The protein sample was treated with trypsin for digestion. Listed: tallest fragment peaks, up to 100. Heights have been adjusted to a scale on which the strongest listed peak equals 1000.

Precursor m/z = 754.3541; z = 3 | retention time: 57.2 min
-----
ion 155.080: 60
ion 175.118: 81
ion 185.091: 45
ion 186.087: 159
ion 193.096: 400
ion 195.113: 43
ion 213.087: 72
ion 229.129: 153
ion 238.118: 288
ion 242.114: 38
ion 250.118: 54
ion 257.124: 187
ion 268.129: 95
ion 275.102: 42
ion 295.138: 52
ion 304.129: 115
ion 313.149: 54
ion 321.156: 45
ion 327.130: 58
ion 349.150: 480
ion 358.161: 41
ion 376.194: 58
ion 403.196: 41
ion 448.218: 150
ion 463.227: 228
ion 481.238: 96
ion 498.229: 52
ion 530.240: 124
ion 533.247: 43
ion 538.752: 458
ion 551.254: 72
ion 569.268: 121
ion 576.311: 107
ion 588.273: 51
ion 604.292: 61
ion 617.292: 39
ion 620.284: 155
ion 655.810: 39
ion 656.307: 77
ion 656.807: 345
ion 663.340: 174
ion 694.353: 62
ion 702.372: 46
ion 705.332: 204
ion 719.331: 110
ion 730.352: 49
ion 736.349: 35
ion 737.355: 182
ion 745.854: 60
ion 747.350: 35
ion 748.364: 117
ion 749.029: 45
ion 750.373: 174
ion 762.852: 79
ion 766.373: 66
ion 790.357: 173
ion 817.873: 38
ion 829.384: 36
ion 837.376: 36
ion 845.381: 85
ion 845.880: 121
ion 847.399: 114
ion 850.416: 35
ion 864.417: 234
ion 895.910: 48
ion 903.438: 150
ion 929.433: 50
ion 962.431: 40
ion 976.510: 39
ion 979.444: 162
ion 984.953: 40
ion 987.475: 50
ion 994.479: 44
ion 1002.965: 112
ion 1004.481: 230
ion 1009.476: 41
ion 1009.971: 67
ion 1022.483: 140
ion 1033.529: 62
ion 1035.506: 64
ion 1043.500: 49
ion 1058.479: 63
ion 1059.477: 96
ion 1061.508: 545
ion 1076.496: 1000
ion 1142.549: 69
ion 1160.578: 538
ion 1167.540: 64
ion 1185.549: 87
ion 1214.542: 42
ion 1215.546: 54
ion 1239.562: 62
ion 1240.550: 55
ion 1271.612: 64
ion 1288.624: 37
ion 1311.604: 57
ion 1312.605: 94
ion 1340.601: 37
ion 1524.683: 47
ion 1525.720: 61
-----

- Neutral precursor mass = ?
  M = (m/z − 1.00728) × 3 = 2260.040 Da.

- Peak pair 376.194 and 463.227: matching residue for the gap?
  Observed 87.033, residue mass 87.032, matched to serine (S).

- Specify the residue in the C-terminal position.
  Arginine (R).

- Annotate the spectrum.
  155.08 int(PG); 175.12 y1; 185.09 int(PS); 186.09 b3; 213.09 int(PD); 229.13 a4; 242.11 int(PGS); 257.12 b4; 313.15 int(APGS); 327.13 int(PDN); 376.19 y3; 463.23 y4; 481.24 int(PGSAPA); 498.23 b7; 530.24 y10-NH3++; 538.75 y10++; 551.25 b8-H2O; 569.27 b8; 576.31 y5; 617.29 int(PAPSTY); 620.28 y11++; 663.34 y6; 737.36 b10; 750.37 y7; 762.85 y14++; 847.40 y8-NH3; 864.42 y8; 903.44 b12-H2O; 979.44 y9; 1002.97 y20++; 1004.48 b13-H2O; 1022.48 b13; 1058.48 y10-H2O; 1059.48 y10-NH3; 1076.50 y10; 1167.54 b14-H2O; 1185.55 b14; 1239.56 y11; 1340.60 y12; 1524.68 y14

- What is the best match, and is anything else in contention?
    GAGAPGSAPAPSTYPDNSSLSSNR	confident

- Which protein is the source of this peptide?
  Eukaryotic translation initiation factor 4G (EIF4G, Q76E23), residues 42 to 65 (shared; other genes: 4).

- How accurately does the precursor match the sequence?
  Calculated m/z: 754.3525; error: +2.1 ppm.